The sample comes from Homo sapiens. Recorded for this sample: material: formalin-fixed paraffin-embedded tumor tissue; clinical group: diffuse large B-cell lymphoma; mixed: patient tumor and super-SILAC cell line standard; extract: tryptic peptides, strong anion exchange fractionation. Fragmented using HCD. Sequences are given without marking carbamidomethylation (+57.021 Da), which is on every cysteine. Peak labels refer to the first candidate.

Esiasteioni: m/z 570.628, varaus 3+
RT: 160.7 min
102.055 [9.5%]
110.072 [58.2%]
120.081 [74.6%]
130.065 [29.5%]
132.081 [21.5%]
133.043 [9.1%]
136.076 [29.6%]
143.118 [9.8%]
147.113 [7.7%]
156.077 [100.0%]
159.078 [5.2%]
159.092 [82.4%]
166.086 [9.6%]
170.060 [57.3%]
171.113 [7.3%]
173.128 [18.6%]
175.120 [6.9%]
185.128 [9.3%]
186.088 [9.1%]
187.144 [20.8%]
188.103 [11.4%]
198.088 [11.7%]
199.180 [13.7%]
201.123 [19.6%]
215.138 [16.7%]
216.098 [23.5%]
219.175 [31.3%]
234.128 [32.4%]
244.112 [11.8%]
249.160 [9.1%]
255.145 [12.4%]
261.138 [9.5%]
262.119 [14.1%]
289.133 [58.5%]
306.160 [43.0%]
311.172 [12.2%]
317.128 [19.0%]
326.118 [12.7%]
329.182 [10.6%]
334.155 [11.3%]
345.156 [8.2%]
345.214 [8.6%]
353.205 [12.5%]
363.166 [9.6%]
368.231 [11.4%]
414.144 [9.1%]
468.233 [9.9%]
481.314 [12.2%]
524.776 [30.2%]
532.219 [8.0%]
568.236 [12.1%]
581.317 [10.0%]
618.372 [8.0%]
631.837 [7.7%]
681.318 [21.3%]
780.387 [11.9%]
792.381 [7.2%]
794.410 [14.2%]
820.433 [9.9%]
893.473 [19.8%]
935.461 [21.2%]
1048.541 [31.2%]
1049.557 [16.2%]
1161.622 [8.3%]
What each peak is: 156.077 y1 +H, 255.145 y2 +V, 368.231 y3 +L, 481.314 y4 +L, 618.372 y5 +H, 353.205 y6^2+ +S, 820.433 y7 +D, 935.461 y8 +D, 468.233 y8^2+, 1048.541 y9 +L, 524.776 y9^2+, 1161.622 y10 +I, 581.317 y10^2+, 631.837 y11^2+ +T, 334.155 b2 +WF, 532.219 b4-NH3, 306.160 a2, 187.144 internal-TI-CO, 188.103 internal-NT-CO, 198.088 internal-NT-H2O, 215.138 internal-TI, 216.098 internal-NT, 262.119 internal-FN, 311.172 internal-NTI-H2O, 329.182 internal-NTI, 345.156 internal-FNT-H2O, 363.166 internal-FNT, 110.072 immonium H, 120.081 immonium F, 159.092 immonium W
Best hit: WFNTILDDSHLLVH
ID confidence: firm
Other candidates: nothing close
Formula: C80H116N20O22
Monoisotopic mass: 1708.8573 Da
Explained intensity: 55%
Cleavages seen: 12 of 13
Source protein: RNA helicase aquarius (AQR, O60306)
Protein's organism: Homo sapiens
Residues whose order the peaks leave open: W1-F2